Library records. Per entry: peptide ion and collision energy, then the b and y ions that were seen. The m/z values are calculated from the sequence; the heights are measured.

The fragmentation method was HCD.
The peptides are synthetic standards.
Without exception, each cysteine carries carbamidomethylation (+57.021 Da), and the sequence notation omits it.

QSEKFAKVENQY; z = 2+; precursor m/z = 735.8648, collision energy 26
> x 645.328, intensity 100, annotation b11^2+
> x 998.494, intensity 80, annotation y8
> x 628.320, intensity 68, annotation y10^2+
> x 851.426, intensity 61, annotation y7
> x 780.389, intensity 50, annotation y6
> x 424.183, intensity 45, annotation y3
> x 310.140, intensity 43, annotation y2
> x 581.299, intensity 41, annotation b10^2+
> x 1047.547, intensity 41, annotation b9
> x 691.341, intensity 39, annotation b6
> x 1126.589, intensity 38, annotation y9
> x 918.504, intensity 32, annotation b8
> x 652.294, intensity 30, annotation y5
> x 671.836, intensity 29, annotation y11^2+
> x 1161.590, intensity 29, annotation b10
> x 216.098, intensity 25, annotation b2
> x 553.225, intensity 25, annotation y4
> x 819.436, intensity 23, annotation b7
> x 345.140, intensity 21, annotation b3
> x 620.304, intensity 21, annotation b5
> x 1255.632, intensity 20, annotation y10
> x 563.798, intensity 14, annotation y9^2+
> x 473.235, intensity 12, annotation b4
> x 524.277, intensity 7, annotation b9^2+
> x 182.081, intensity 5, annotation y1
> x 1342.664, intensity 5, annotation y11

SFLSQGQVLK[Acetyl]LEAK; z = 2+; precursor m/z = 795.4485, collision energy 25
> x 1027.615, intensity 100, annotation y9
> x 235.108, intensity 76, annotation b2
> x 1242.705, intensity 66, annotation y11
> x 743.466, intensity 47, annotation y6
> x 678.398, intensity 44, annotation y12^2+
> x 348.192, intensity 42, annotation b3
> x 630.382, intensity 36, annotation y5
> x 460.277, intensity 35, annotation y4
> x 621.856, intensity 33, annotation y11^2+
> x 842.535, intensity 33, annotation y7
> x 1155.673, intensity 33, annotation y10
> x 347.193, intensity 23, annotation y3
> x 218.150, intensity 21, annotation y2
> x 1243.704, intensity 20, annotation b11
> x 435.224, intensity 19, annotation b4
> x 970.593, intensity 18, annotation y8
> x 578.340, intensity 12, annotation y10^2+
> x 847.431, intensity 11, annotation b8
> x 1355.789, intensity 11, annotation y12
> x 563.282, intensity 10, annotation b5
> x 622.356, intensity 7, annotation b11^2+
> x 748.362, intensity 7, annotation b7
> x 1130.620, intensity 7, annotation b10
> x 147.113, intensity 6, annotation y1
> x 960.515, intensity 6, annotation b9
> x 620.304, intensity 5, annotation b6
> x 751.932, intensity 3, annotation y13^2+
> x 1372.747, intensity 3, annotation b12
> x 1443.784, intensity 1, annotation b13

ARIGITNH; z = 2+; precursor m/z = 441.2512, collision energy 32
> x 156.077, intensity 100, annotation y1
> x 726.426, intensity 66, annotation b7
> x 511.335, intensity 14, annotation b5
> x 612.383, intensity 14, annotation b6
> x 228.146, intensity 10, annotation b2
> x 270.120, intensity 10, annotation y2
> x 398.251, intensity 5, annotation b4
> x 541.273, intensity 5, annotation y5
> x 371.167, intensity 4, annotation y3
> x 654.357, intensity 3, annotation y6
> x 341.230, intensity 2, annotation b3

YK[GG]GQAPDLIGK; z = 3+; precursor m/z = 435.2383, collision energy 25
> x 642.382, intensity 100, annotation y6
> x 321.695, intensity 89, annotation y6^2+
> x 591.289, intensity 34, annotation b4
> x 662.326, intensity 33, annotation b5
> x 545.329, intensity 29, annotation y5
> x 204.134, intensity 16, annotation y2
> x 430.302, intensity 15, annotation y4
> x 317.218, intensity 14, annotation y3
> x 136.074, intensity 10, annotation Imm-Y
> x 713.419, intensity 9, annotation y7
> x 296.148, intensity 6, annotation b4^2+
> x 406.208, intensity 6, annotation b2
> x 147.113, intensity 4, annotation y1
> x 331.666, intensity 4, annotation b5^2+
> x 357.213, intensity 4, annotation y7^2+
> x 874.405, intensity 3, annotation b7
> x 463.230, intensity 2, annotation b3
> x 898.499, intensity 2, annotation y9
> x 987.489, intensity 2, annotation b8
> x 570.822, intensity 1, annotation y10^2+

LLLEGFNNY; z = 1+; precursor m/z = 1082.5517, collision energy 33
> x 227.175, intensity 100, annotation b2
> x 340.259, intensity 29, annotation b3
> x 296.124, intensity 23, annotation y2
> x 469.302, intensity 17, annotation b4
> x 410.167, intensity 16, annotation y3
> x 526.324, intensity 15, annotation b5
> x 673.392, intensity 12, annotation b6
> x 787.435, intensity 9, annotation b7
> x 743.299, intensity 8, annotation y6
> x 856.384, intensity 8, annotation y7
> x 557.235, intensity 6, annotation y4
> x 901.478, intensity 5, annotation b8
> x 614.257, intensity 4, annotation y5
> x 182.081, intensity 3, annotation y1

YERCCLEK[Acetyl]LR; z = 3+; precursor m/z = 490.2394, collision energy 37
> x 587.351, intensity 100, annotation y4
> x 653.324, intensity 80, annotation y9^2+
> x 458.309, intensity 62, annotation y3
> x 588.802, intensity 56, annotation y8^2+
> x 175.119, intensity 41, annotation y1
> x 288.203, intensity 27, annotation y2
> x 700.435, intensity 24, annotation y5
> x 769.276, intensity 24, annotation b5
> x 609.245, intensity 13, annotation b4
> x 860.466, intensity 7, annotation y6
> x 1020.497, intensity 7, annotation y7
> x 293.113, intensity 6, annotation b2
> x 449.214, intensity 4, annotation b3
> x 882.360, intensity 4, annotation b6
> x 385.141, intensity 3, annotation b5^2+
> x 229.658, intensity 2, annotation y3^2+
> x 305.126, intensity 2, annotation b4^2+
> x 1011.402, intensity 2, annotation b7